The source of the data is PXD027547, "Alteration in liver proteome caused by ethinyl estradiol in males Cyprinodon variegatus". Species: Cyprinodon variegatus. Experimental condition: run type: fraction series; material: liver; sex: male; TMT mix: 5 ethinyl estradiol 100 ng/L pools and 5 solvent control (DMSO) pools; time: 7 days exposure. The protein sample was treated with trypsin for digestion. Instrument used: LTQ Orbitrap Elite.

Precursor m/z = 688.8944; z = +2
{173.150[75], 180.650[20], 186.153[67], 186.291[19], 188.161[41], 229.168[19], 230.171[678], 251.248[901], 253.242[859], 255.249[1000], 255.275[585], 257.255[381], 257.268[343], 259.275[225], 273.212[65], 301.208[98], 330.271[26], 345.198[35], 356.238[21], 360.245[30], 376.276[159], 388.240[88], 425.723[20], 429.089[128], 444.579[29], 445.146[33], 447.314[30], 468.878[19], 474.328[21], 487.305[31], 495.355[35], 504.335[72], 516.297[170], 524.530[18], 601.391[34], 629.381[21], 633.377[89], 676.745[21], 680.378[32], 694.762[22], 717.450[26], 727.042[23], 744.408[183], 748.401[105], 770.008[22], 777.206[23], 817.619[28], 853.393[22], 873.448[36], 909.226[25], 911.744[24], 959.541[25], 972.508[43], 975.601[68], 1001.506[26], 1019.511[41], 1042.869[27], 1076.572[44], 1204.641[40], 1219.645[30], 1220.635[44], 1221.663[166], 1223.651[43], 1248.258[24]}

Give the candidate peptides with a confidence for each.
- [+229.1629]-ASQIDEQK[+229.1629] 0.99

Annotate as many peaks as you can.
230.171 = cleaved tag; 273.212 = a1+; 301.208 = b1+; 360.245 = a2+; 376.276 = y1+; 388.240 = b2+; 487.305 = y2-NH3+; 504.335 = y2+; 516.297 = b3+; 601.391 = a4+; 629.381 = b4+; 633.377 = y3+; 680.378 = precursor-NH3++; 744.408 = b5+; 748.401 = y4+; 873.448 = b6+; 972.508 = y6-NH3+; 1001.506 = b7+; 1076.572 = y7+

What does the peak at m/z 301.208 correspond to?
The signal at m/z 301.208 corresponds to b1+, namely the first residue (A), charge 1+.

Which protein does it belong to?
Drebrin-like b (A0A3Q2EGE7), residues 229 to 236.